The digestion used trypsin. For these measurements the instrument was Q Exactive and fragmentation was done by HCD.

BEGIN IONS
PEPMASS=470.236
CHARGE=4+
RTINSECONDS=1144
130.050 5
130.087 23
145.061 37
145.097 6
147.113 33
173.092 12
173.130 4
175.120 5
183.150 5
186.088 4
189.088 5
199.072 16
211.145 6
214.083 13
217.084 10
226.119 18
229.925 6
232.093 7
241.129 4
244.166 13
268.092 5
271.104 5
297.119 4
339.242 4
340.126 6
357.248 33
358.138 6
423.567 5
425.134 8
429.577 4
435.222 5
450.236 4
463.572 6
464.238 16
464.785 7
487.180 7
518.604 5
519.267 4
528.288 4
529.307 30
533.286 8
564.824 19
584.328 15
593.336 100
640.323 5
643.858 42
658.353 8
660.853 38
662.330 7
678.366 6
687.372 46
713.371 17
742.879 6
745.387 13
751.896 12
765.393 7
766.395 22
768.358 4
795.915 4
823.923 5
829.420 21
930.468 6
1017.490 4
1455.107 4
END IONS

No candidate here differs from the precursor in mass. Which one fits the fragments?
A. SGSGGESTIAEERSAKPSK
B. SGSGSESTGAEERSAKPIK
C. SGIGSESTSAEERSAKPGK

B fits best. Count of matched b and y ions: 4 for A, 13 for B and 2 for C.

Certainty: 99%
Peak identities:
y1-NH3+ 130.087
b2+ 145.061
y1+ 147.113
int. PI-CO 183.150
int. ST 189.088
int. SE-H2O 199.072
int. PI 211.145
b3-H2O+ 214.083
int. SE 217.084
b3+ 232.093
b4-H2O+ 271.104
y3-H2O+ 339.242
y3+ 357.248
b5-H2O+ 358.138
y12+++ 429.577
y8++ 464.785
b6-H2O+ 487.180
y9++ 529.307
y10++ 564.824
y11-H2O++ 584.328
y11++ 593.336
y12++ 643.858
y13-H2O++ 678.366
y13++ 687.372
y14++ 751.896
y16++ 823.923